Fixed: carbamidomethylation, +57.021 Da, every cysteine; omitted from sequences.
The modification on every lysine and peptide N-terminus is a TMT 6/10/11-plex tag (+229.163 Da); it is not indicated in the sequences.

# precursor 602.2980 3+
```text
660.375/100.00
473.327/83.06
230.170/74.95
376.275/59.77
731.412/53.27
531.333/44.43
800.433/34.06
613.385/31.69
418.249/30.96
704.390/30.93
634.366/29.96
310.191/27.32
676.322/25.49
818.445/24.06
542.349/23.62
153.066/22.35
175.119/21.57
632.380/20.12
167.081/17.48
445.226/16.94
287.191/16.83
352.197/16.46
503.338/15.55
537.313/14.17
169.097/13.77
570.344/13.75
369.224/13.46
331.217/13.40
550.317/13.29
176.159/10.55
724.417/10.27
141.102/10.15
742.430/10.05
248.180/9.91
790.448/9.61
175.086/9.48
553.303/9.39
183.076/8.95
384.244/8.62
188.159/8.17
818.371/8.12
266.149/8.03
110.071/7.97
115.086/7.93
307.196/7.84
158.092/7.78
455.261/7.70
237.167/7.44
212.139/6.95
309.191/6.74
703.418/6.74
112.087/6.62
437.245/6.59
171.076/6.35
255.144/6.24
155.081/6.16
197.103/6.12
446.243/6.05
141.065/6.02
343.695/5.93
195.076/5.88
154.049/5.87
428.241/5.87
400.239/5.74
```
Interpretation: TSLEASM[Oxidation]EAS[Phospho]PK (prob. 0.99)
Monoisotopic mass: 1803.8731 Da; Mass error: -0.5 ppm; Cleavages seen: 8 of 11; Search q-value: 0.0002; Taxon: Homo sapiens; Order taken from the database: M7-S10
Peak assignments: 376.275 (y1), 473.327 (y2), 237.167 (y2²⁺), 331.217 (b1), 418.249 (b2), 531.333 (b3), 660.375 (b4), 731.412 (b5), 818.445 (b6), 542.349 (y3-H3PO4), 613.385 (y4-H3PO4), 307.196 (y4-H3PO4²⁺), 742.430 (y5-H3PO4), 400.239 (b2-H2O), 800.433 (b6-H2O), 503.338 (a3), 632.380 (a4), 703.418 (a5), 790.448 (a6), 230.170 (whole tag)

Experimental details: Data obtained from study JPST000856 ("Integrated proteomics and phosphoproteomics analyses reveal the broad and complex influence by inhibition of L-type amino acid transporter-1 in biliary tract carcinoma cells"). The sample comes from Homo sapiens. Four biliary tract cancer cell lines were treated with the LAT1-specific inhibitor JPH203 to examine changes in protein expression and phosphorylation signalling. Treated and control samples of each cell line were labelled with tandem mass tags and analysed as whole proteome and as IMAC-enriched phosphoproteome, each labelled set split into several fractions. The sample: strain: KKU-100; material: biliary tract cancer cells; extract: IMAC phosphopeptide enrichment. Enzyme used for proteolysis: trypsin. The mass spectrometer was Q Exactive.